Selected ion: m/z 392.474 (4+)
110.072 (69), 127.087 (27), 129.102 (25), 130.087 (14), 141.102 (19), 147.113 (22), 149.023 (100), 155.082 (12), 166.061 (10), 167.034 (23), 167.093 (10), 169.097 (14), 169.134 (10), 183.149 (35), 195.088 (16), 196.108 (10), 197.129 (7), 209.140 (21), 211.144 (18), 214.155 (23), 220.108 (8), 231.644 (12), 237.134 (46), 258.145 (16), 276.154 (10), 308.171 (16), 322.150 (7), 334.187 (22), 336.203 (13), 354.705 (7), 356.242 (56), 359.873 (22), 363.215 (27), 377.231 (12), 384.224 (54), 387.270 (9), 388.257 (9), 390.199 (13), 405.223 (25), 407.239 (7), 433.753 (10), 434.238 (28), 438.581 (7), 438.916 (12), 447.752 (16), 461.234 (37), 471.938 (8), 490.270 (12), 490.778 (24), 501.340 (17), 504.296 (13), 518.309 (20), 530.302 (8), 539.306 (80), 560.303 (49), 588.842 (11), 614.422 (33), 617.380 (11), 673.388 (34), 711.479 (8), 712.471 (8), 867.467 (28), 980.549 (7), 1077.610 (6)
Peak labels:
110.07,imm(H)
127.09,a2
129.10,y1-H2O
130.09,y1-NH3
147.11,y1
155.08,b2
167.09,internal GH-CO
169.13,internal PV-CO
183.15,internal PL-CO
195.09,internal GH
196.11,b4++
197.13,internal PV
209.14,internal VH-CO
211.14,internal PL
237.13,internal VH
258.15,y2-H2O
276.15,y2
308.17,internal LGH
334.19,internal PVH
336.20,internal VHV
359.87,y10+++
390.20,y3
405.22,internal PLGH
407.24,internal GHIV
434.24,y8++
438.58,y12+++
447.75,b9++
461.23,y4
490.78,y9++
504.30,b10++
518.31,internal PLGHI
530.30,y10-H2O++
539.31,y10++
560.30,y5
588.84,y11++
617.38,internal PLGHIV
673.39,y6
867.47,y8
980.55,y9
1077.61,y10
Peptide call: GPVHVPLGHIVANEK
Match probability: 0.99
Modified residues: none | Theoretical neutral mass: 1565.8678 Da | Matched intensity: 64% | Backbone bonds with an ion: 12 of 14 | Source protein: Fanconi anemia core complex-associated protein 24 (FAAP24, Q9BTP7) | Protein positions: 10-24 | Protein's organism: Homo sapiens | Measured neutral mass: 1565.867 Da | Stretches of unproven order: G1-P2, G8-H9

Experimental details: The sample was prepared from Homo sapiens. Peptides were fragmented with HCD.